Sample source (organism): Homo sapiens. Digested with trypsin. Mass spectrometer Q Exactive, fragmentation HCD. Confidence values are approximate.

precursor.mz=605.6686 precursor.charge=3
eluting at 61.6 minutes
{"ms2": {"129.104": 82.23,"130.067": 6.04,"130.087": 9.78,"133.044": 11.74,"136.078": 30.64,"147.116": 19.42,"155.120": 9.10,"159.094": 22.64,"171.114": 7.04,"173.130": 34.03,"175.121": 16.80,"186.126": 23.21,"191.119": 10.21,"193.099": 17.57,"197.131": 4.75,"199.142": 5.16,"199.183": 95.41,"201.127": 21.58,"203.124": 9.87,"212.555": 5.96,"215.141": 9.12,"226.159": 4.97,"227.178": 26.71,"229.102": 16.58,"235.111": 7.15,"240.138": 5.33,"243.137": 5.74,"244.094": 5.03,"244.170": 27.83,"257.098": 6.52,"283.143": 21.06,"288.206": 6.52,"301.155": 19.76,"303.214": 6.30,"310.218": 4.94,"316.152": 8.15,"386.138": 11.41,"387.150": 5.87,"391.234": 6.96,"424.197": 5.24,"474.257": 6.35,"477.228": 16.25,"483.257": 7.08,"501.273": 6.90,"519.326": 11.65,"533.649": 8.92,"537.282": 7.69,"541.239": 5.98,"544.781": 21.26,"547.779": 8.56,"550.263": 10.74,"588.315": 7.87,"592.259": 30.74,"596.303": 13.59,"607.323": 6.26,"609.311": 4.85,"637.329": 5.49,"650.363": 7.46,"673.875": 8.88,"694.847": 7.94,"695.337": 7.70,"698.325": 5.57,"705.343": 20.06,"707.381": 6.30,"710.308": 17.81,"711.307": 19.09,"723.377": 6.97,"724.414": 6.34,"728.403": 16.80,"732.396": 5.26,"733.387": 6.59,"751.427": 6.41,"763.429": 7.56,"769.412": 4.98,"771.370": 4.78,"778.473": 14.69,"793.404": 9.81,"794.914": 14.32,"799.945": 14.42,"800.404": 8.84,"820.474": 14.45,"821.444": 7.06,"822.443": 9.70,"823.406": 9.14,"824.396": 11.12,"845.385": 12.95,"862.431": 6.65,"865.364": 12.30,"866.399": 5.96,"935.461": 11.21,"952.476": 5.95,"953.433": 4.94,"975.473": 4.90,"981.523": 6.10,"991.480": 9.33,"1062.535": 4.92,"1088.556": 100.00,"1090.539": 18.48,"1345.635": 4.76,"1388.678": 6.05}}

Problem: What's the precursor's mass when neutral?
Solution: By the relation M = (m/z − 1.00728) × 3, M is 1813.984 Da.

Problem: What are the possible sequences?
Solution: IITVDGKPPTWSEFPK, firm

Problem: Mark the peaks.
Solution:
147.12  y1+
244.17  y2+
391.23  y3+
607.32  y5+
793.40  y6+
991.48  y8+
1088.56  y9+
544.78  y9++
637.33  y11++
1388.68  y12+
694.85  y12++
794.91  y14++
227.18  b2+
129.10  y1-H2O+
130.09  y1-NH3+
226.16  y2-H2O+
310.22  b3-H2O+
199.18  a2+
301.16  int. DGK
316.15  int. TVD
698.33  int. PPTWSE
159.09  imm W